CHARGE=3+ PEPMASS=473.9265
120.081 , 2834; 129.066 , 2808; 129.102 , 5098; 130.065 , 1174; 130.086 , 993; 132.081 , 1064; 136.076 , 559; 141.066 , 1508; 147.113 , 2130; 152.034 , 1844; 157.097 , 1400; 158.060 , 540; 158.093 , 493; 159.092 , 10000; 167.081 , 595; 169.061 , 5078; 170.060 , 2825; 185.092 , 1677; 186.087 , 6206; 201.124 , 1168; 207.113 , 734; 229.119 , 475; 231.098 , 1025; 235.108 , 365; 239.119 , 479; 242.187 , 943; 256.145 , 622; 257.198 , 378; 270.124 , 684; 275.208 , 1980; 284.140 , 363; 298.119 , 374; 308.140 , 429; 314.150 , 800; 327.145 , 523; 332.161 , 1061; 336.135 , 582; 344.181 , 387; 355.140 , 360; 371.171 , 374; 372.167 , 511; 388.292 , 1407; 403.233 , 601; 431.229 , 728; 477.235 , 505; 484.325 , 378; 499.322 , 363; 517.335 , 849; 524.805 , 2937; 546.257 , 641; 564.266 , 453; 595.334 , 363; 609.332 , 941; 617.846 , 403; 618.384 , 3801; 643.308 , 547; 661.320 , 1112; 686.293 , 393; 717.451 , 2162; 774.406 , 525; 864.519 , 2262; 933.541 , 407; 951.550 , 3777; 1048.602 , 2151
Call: GQWPSFVTEIKK
How sure: 0.99
Modified residues: none
Chemical formula: C67H102N16O18
Share of listed intensity explained: 79%
Precursor neutral mass: 1418.758 Da
Order not fixed by the main ion series: G1-Q2
Ion assignments: y1 147.113, y2 275.208, y3 388.292, y4 517.335, y5 618.384, y6 717.451, y7 864.519, y8 951.550, y9 1048.602, y9(2+) 524.805, y10(2+) 617.846, b2 186.087, b3 372.167, y1-H2O 129.102, y1-NH3 130.086, y2-H2O 257.198, y4-H2O 499.322, y8-H2O 933.541, y10-NH3(2+) 609.332, b2-NH3 169.061, b3-NH3 355.140, b6-NH3 686.293, a2 158.093, internal-PS-CO 157.097, internal-PS-H2O 167.081, internal-PS 185.092, internal-VT 201.124, internal-SF-CO 207.113, internal-TE 231.098, internal-SF 235.108, internal-IK 242.187, internal-WP-CO 256.145, internal-WP 284.140, internal-PSF-H2O 314.150, internal-PSF 332.161, internal-TEI 344.181, internal-WPS 371.171, internal-PSFV 431.229, internal-FVTE 477.235, internal-PSFVTE 661.320, Imm-F 120.081, Imm-W 159.092

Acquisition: The proteins were cleaved with trypsin. The fragmentation method was HCD, and the measurements were made on Orbitrap Exploris 480.